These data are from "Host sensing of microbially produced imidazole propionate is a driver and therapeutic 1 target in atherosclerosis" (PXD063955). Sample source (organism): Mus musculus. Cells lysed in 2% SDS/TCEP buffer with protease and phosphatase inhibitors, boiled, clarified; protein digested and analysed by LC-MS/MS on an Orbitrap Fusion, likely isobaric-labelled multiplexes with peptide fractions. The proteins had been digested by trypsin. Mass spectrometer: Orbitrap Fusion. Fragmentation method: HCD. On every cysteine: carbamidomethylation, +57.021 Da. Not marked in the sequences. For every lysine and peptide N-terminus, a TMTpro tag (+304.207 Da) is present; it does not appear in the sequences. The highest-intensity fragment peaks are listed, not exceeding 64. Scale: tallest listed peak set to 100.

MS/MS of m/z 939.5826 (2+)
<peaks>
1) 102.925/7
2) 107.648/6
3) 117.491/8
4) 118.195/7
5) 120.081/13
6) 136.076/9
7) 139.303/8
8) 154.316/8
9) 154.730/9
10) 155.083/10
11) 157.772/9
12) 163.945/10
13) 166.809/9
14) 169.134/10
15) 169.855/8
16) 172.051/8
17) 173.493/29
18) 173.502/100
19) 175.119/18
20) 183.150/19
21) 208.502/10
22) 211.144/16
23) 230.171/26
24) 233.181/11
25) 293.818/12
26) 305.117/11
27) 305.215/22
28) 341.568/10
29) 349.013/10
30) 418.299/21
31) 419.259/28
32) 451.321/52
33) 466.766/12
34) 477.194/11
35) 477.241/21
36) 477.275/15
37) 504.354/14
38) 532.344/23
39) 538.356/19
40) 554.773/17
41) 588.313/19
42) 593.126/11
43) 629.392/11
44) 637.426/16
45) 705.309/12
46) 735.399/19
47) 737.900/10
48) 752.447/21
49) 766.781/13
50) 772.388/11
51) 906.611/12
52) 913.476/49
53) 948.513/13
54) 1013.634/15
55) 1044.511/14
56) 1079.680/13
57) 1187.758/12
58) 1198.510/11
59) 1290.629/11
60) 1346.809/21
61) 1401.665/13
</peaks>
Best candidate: NIPGITLLN[+0.9840]VSK
Reliability: 99%
Mods: deamidation on N9 | Elemental formula: C73[13C]14H150N16[15N]4O24 | Share of listed intensity explained: 26% | Cleavages seen: 9 of 11 | Organism: Mus musculus
Interpreted peaks: cleaved tag = 305.22 | b1 = 419.26 | y1 = 451.32 | a2 = 504.35 | b2 = 532.34 | y2 = 538.36 | b3 = 629.39 | y3 = 637.43 | y4 = 752.45 | b7 = 1013.63 | y7 = 1079.68 | y10 = 1346.81